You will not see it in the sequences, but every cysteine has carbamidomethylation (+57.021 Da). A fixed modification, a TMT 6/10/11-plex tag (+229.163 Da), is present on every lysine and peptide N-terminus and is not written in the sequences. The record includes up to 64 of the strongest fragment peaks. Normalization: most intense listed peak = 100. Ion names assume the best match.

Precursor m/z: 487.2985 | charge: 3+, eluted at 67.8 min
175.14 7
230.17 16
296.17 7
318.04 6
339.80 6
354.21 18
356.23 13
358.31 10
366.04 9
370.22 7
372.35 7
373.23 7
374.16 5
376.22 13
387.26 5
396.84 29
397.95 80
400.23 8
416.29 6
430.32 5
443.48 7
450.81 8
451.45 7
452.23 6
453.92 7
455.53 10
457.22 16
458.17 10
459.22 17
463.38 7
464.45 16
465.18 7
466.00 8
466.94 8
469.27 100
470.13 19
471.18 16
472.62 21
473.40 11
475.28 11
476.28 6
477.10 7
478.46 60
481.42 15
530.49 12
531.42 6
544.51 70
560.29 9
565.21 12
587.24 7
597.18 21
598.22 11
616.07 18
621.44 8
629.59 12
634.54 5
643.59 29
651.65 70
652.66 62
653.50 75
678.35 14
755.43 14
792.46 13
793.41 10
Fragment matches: y(1) (175.14); y(3)-NH3 (356.23); y(4) 2+ or b(5) 2+ (366.04); a(2) (372.35); y(3) (373.23); b(2) (400.23); y(6) 2+ (450.81); precursor-H2O 3+ (481.42); b(6) 2+ (544.51); b(3) (560.29); b(8) 2+ (643.59)
Interpretation: GLCVAKPTR
Certainty: 90%
Modified residues: only the fixed ones | Mass error: -0.7 ppm | Matched intensity: 16% | Cleavages seen: 4 of 8 | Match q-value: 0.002 | Order taken from the database: G1-L2, V4-K6, P7-T8

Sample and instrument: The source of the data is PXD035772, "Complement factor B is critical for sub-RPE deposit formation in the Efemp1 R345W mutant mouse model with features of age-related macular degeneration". The biological source of the sample is Mus musculus. The digesting enzyme was trypsin. Spectra were acquired by CID fragmentation; the instrument was Orbitrap Fusion Lumos. MS2 resolution: low (0.5 m/z tolerance).